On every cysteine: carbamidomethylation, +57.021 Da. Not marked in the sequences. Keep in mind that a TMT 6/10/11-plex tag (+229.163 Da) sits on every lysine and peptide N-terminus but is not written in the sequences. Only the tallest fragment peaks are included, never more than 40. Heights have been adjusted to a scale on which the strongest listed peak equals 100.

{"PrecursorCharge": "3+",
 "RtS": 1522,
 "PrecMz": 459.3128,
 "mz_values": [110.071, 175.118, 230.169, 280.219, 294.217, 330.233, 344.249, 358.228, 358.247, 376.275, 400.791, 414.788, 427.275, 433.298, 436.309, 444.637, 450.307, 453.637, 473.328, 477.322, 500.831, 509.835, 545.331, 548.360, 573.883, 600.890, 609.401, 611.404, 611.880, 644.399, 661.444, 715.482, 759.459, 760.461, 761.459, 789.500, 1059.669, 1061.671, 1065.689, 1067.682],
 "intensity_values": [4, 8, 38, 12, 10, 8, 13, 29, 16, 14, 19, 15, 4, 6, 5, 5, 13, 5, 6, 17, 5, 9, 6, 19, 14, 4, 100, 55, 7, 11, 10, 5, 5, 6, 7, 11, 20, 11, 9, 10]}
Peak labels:
tag ion: 230.169
b1 2+: 294.217
y5-NH3 2+: 358.228
b3 2+: 358.247
y1: 376.275
b4 2+: 414.788
p-NH3 3+: 453.637
b6 2+: 500.831
y3: 548.360
y4: 661.444
b3: 715.482
y6: 789.500
Leading candidate: KGAITAK (high, 90%); KGAIATK (very low, 5%)
The order of two neighbouring residues is in doubt.
Modifications: only the fixed ones; Error: -0.1 ppm; Matched intensity: 31%; Backbone bonds with an ion: 4 of 6; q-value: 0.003; Protein: ubiquitinyl hydrolase 1 (USP8, A0ABI7XGB8); Residues: 179-185; Protein's organism: Felis catus; Observed mass: 1374.917 Da; Stretches of unproven order: G2-A3, T5-A6

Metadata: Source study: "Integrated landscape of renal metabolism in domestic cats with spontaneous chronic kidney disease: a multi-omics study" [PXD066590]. The biological material was derived from Felis catus. Sample conditions: material: kidney cortex. Protein cleavage by trypsin. Spectrometer: Orbitrap Fusion Lumos.